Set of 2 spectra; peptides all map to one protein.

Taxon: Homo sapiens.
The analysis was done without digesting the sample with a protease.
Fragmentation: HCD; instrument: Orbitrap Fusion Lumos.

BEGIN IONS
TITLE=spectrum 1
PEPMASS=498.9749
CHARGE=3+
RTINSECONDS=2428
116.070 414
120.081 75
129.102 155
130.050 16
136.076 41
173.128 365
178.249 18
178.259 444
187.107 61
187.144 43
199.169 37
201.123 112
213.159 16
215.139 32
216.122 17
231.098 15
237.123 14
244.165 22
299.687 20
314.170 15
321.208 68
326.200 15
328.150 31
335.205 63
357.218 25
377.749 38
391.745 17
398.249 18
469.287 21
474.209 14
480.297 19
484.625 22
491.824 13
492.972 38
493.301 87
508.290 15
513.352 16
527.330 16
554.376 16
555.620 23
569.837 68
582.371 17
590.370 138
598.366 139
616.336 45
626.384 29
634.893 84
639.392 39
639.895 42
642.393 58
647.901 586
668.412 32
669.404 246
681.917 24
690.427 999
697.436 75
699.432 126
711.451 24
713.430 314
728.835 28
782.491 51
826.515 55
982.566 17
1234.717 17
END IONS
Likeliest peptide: TVLRQAIAERIKP
Confidence: 99%
Ion assignments: y1 116.070, a2 173.128, b2 201.123, internal-VL 213.159, y2 244.165, b5 2+ 299.687, internal-IAE 314.170, b6-H2O 2+ 326.200, b6 2+ 335.205, y6 2+ 357.218, b7 2+ 391.745, internal-LRQ 398.249, internal-LRQA 469.287, precursor-H2O 3+ 492.972, precursor-NH3 3+ 493.301, y4 513.352, internal-ERIK 527.330, b10 2+ 569.837, b5 598.366, b11 2+ 626.384, y11-NH3 2+ 639.392, y11-NH3 2+ isotope 639.895, y5 642.393, y11 2+ 647.901, b6 669.404, b12-NH3 2+ 681.917, b12 2+ 690.427, y12 2+ 697.436, y6 713.430, b7 782.491, y7 826.515, b9 982.566, b11-NH3 1234.717

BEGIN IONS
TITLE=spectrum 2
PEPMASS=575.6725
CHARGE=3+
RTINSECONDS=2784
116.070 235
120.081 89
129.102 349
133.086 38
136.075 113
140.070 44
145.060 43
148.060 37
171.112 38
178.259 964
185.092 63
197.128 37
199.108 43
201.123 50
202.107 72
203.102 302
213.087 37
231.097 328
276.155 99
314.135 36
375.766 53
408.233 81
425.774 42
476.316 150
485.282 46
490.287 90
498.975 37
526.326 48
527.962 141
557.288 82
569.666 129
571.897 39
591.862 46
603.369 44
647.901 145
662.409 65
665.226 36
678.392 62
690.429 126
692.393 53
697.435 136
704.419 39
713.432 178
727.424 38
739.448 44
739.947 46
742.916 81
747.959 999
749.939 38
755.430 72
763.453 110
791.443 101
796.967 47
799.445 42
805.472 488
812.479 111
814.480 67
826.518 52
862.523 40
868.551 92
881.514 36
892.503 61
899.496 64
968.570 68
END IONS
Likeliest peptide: TETVLRQAIAERIKP
Confidence: 99%
Ion assignments: y1 116.070, internal-TV 201.123, a2 203.102, b2-H2O 213.087, b2 231.097, b3-H2O 314.135, y13 3+ 498.975, precursor-H2O 3+ 569.666, y11 2+ 647.901, y12 2+ 697.435, y6 713.432, y13-NH3 2+ 739.448, y13-NH3 2+ isotope 739.947, y13 2+ 747.959, b14 2+ 805.472, y14 2+ 812.479, y7 826.518, b8 899.496
Looks chimeric with: SGPTTYKVTSTLTIKE/3 at m/z 575.98, with b2 145.060, y1 148.060, y2 276.155, y4 490.287, y5 603.369, y6 704.419, y8 892.503

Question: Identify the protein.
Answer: Elongation factor 2 (EEF2, P13639).

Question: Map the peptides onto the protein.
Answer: TETVLRQAIAERIKP (139-153), TVLRQAIAERIKP (141-153).

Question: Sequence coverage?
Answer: 15 of its 858 residues (2%).